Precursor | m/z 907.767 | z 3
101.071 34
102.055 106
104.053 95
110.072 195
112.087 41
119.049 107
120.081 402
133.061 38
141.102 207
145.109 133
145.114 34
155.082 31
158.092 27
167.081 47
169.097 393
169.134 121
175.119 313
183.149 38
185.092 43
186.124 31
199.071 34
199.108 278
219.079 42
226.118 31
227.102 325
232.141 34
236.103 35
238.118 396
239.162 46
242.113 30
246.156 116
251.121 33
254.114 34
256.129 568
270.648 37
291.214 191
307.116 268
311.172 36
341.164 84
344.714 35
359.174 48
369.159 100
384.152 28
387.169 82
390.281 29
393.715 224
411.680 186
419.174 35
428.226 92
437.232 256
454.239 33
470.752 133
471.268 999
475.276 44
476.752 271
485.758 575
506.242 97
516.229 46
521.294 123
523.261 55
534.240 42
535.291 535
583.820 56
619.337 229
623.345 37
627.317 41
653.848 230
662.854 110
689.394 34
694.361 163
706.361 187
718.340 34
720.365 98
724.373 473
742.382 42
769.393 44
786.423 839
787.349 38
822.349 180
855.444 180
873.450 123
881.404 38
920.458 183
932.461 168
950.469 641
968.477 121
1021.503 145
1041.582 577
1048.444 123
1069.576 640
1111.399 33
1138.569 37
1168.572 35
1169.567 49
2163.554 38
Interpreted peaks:
y1	175.119
y2	246.156
y5	471.268
y8	822.349
y8^2+	411.680
y10	1048.444
b1	232.141
b3	475.276
b6	786.423
b6^2+	393.715
b7	873.450
b7^2+	437.232
b8^2+	485.758
b9	1069.576
b9^2+	535.291
b10^2+	583.820
b11^2+	619.337
b12^2+	662.854
b17^2+	950.469
y1-NH3	158.092
y5-NH3	454.239
y6-H3PO4^2+	270.648
y7-H3PO4	627.317
y8-H3PO4	724.373
y11-H3PO4	1021.503
y12-H3PO4	1168.572
b6-NH3	769.393
b7-H2O	855.444
b7-H2O^2+	428.226
b8-H2O^2+	476.752
b12-H2O^2+	653.848
a9	1041.582
int(PA-CO)	141.102
int(PG)	155.082
int(SP-H2O)	167.081
int(PA)	169.097
int(SP)	185.092
int(PE-CO)	199.108
int(SM)	219.079
int(PGA)	226.118
int(PE)	227.102
int(PAS-H2O)	238.118
int(PAS)	256.129
int(PASM)	387.169
int(PASMF)	534.240
Imm-E	102.055
Imm-M	104.053
Imm-R-NH3	112.087
Imm-F	120.081
intact tag	145.109
y12-H3PO4 iso1	1169.567
Candidates, best first:
1. (itraq4)-SRSPVDSPVPASMFAPEPSS(ph)PGAAR, probability 0.95
Matched intensity: 78%
Backbone bonds with an ion: 14 of 24
Protein match: GTP-binding protein 1 (Gtpbp1, O08582)
Position in protein: 6-30
Order taken from the database: R2-S3, P4-D6, M13-A15, P16-E17, P18-S20, P21-A23

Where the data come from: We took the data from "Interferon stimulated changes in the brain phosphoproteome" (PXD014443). Species of origin: Mus musculus. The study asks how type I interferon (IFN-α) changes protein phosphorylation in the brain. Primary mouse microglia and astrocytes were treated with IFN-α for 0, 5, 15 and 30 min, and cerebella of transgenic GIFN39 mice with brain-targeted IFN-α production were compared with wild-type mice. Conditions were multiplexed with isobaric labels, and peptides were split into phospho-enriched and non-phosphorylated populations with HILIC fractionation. The proteins underwent trypsin digestion. Data were collected on Q Exactive.